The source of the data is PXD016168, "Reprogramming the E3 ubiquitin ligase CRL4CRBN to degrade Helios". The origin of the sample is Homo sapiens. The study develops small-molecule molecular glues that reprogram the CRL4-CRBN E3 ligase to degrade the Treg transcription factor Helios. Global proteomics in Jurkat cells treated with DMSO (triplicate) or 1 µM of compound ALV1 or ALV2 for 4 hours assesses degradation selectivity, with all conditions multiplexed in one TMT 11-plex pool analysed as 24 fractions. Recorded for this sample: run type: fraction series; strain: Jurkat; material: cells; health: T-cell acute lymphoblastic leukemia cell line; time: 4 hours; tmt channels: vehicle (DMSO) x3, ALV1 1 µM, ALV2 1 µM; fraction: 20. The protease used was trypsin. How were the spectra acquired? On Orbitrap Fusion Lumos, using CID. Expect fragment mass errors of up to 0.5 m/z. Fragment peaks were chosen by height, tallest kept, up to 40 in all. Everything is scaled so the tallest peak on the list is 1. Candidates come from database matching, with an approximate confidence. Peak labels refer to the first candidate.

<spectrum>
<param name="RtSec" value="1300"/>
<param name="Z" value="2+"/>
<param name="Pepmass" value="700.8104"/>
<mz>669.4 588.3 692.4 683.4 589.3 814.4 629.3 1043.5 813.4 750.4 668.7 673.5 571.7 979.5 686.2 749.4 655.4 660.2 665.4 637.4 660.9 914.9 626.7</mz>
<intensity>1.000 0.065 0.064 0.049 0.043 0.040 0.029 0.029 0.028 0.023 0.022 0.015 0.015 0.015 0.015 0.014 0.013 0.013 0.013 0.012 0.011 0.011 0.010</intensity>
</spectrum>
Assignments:
813.4 → y6
588.3 → b3
Sequence: (+229.16)-ENDC(+57.02)M(+15.99)FPSR
Match probability: 60%
Precursor neutral mass: 1399.606 Da